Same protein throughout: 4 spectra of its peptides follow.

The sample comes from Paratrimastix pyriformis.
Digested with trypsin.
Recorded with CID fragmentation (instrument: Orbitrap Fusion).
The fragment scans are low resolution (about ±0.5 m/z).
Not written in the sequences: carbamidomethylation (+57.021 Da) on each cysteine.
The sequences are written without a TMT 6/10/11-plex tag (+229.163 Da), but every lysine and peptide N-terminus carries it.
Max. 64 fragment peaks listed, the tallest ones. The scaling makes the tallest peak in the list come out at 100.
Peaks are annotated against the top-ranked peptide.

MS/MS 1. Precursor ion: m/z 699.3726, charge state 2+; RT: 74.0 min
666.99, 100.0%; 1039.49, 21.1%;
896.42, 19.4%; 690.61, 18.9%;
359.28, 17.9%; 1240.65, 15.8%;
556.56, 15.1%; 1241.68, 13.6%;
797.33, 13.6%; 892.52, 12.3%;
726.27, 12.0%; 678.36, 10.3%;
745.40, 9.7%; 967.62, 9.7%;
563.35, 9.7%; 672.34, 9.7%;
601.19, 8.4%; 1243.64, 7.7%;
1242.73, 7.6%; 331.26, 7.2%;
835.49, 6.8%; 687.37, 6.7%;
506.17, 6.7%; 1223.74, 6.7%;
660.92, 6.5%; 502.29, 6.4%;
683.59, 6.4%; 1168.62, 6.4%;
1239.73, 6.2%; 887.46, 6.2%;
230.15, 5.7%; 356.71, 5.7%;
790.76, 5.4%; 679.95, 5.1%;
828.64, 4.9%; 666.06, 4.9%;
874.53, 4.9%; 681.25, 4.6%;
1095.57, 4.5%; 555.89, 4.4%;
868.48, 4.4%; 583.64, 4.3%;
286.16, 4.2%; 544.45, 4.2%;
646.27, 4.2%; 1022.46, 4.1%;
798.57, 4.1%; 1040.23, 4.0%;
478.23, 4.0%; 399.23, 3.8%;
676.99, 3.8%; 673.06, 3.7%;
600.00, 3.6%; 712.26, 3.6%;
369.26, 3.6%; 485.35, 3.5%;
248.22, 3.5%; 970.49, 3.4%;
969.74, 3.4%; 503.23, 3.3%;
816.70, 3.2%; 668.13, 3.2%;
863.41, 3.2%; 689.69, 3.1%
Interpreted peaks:
502.29  y4
601.19  y5
672.34  y6
835.49  y7
892.52  y8
1039.49  y9
359.28  b1
506.17  b2
563.35  b3
726.27  b4
797.33  b5
896.42  b6
967.62  b7
1095.57  b8
1223.74  b9
286.16  y2-NH3
1022.46  y9-NH3
331.26  a1
478.23  a2
868.48  a6
690.61  parent-H2O++
Proposed peptides:
  EFGYAVAQQR [99%]

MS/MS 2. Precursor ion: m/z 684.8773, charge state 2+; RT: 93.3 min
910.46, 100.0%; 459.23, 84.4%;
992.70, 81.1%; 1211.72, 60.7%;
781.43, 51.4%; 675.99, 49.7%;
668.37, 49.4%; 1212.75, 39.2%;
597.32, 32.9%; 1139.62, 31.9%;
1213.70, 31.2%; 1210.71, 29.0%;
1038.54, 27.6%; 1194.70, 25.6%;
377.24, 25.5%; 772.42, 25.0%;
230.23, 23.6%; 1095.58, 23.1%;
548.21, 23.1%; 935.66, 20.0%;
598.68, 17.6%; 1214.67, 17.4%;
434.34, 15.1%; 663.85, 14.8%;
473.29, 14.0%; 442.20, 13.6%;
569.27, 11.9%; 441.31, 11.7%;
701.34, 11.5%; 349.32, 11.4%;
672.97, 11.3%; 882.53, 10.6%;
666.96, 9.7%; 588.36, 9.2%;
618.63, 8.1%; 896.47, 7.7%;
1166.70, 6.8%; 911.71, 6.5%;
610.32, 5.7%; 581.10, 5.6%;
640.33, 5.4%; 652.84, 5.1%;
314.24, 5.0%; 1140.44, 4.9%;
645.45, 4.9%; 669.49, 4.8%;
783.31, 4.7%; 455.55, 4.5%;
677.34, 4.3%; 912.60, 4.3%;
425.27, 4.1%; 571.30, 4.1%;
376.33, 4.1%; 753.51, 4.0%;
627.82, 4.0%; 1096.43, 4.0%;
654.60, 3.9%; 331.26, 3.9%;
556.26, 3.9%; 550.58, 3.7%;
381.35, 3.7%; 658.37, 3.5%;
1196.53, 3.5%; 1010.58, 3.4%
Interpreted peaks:
331.26  y3
459.23  y4
588.36  y5
701.34  y6
772.42  y7
935.66  y8
992.70  y9
377.24  b1
434.34  b2
597.32  b3
668.37  b4
781.43  b5
910.46  b6
1038.54  b7
1095.58  b8
1194.70  b9
314.24  y3-NH3
441.31  y4-H2O
442.20  y4-NH3
571.30  y5-NH3
349.32  a1
569.27  a3
640.33  a4
753.51  a5
882.53  a6
1010.58  a7
1166.70  a9
675.99  parent-H2O++
669.49  b4 isotope
1096.43  b8 isotope
Proposed peptides:
  FGYALEQGVR [99%]

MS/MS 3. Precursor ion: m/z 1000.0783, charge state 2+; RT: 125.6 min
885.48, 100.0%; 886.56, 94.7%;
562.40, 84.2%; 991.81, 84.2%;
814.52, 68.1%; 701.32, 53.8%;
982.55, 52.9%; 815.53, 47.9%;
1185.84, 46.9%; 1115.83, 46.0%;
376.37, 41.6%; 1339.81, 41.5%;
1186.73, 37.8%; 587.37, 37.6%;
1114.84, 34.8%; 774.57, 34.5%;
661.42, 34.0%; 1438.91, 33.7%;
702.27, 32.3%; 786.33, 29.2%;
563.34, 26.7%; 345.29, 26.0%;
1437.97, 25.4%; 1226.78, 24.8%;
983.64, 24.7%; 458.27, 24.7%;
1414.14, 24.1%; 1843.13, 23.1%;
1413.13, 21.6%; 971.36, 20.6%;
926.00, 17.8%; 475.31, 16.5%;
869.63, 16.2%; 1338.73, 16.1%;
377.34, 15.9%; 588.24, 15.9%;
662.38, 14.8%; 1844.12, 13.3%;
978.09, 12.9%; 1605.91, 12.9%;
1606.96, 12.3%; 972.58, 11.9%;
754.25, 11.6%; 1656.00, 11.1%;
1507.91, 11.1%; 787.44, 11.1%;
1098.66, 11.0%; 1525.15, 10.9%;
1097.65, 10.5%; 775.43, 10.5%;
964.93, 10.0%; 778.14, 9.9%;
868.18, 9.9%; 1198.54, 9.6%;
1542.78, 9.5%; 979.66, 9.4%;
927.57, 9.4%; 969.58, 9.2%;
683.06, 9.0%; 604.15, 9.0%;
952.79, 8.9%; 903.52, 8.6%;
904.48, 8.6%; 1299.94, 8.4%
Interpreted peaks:
376.37  y1
475.31  y2
562.40  y3
661.42  y4
774.57  y5
903.52  y6
1114.84  y8
1185.84  y9
1413.13  y11
345.29  b1
458.27  b2
587.37  b3
701.32  b4
814.52  b5
885.48  b6
1338.73  b10
1437.97  b11
1097.65  y8-NH3
1507.91  b12-NH3
1605.91  b13-H2O
563.34  y3 isotope
588.24  b3 isotope
662.38  y4 isotope
775.43  y5 isotope
1186.73  y9 isotope
Proposed peptides:
  DLENLANPELVSVK [99%]

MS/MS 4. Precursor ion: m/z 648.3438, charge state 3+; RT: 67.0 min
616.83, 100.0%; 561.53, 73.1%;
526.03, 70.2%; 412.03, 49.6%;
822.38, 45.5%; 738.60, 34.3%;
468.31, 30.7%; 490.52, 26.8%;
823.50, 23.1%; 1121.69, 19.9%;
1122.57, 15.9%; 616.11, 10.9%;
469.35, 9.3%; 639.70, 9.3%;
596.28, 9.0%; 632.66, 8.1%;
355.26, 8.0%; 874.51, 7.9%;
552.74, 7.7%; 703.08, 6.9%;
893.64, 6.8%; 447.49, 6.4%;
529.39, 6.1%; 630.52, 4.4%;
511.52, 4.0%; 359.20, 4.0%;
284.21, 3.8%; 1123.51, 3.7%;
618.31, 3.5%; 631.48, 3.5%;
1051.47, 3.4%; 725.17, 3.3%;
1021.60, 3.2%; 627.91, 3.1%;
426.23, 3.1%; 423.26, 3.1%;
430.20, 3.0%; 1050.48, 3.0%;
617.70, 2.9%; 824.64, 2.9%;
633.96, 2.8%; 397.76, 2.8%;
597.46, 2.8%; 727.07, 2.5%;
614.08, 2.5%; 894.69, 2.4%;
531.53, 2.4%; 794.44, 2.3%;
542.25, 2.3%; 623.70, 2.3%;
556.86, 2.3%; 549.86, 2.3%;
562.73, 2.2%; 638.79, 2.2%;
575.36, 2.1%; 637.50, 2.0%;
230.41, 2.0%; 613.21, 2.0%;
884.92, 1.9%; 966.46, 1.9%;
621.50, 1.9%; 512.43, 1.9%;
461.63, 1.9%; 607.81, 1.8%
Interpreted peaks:
468.31  y4
596.28  y6
822.38  y8
412.03  y8++
893.64  y9
447.49  y9++
1021.60  y11
511.52  y11++
575.36  y12++
794.44  b5
490.52  b7++
1050.48  b8
526.03  b8++
1121.69  b9
561.53  b9++
703.08  b12++
738.60  b13++
542.25  b3-H2O
469.35  y4 isotope
597.46  y6 isotope
823.50  y8 isotope
894.69  y9 isotope
1122.57  b9 isotope
Proposed peptides:
  QTTAYQGAAPEGAPPVR [99%]

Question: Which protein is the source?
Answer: Clu domain-containing protein (PAPYR_4620, A0ABQ8UJD3).